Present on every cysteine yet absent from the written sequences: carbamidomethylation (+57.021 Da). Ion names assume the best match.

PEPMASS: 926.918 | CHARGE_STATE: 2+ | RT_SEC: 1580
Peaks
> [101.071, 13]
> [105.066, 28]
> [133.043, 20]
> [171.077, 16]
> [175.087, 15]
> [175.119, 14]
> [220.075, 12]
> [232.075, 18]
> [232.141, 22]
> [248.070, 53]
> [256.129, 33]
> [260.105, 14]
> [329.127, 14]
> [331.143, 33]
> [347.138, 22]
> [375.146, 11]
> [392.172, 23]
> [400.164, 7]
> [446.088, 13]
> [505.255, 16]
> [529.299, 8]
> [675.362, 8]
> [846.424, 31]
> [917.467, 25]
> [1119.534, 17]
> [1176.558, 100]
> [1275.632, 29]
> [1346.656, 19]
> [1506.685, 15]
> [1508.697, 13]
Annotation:
1176.558	y11
248.070	b2
331.143	internal VCA
846.424	y8
1275.632	y12
917.467	y9
392.172	y3
347.138	b3
232.141	y2
133.043	Imm-C(cam)
1346.656	y13
232.075	internal CA
1119.534	y10
505.255	y4
1506.685	y14
329.127	b3-H2O
175.119	y1
260.105	internal CV
220.075	a2
375.146	y3-NH3
675.362	y6
Top candidate: SCVCAVGW(ox)AGNGLLCGR
Probability correct: 90%
Modifications: oxidation on W8; Calculated monoisotopic mass: 1851.8178 Da; Backbone bonds with an ion: 13 of 16; Taxon: Equus caballus; Residues whose order the peaks leave open: S1-C2, G10-N11, G12-L13

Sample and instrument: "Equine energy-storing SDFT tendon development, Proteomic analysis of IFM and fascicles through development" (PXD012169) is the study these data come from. Sampled organism(s): Equus caballus. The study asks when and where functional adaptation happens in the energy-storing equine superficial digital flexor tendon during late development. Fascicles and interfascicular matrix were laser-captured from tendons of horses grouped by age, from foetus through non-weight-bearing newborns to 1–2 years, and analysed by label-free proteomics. Sample conditions: material: superficial digital flexor tendon fascicles; time: 1-2 years. Protein digestion was performed with trypsin. The data come from Q Exactive.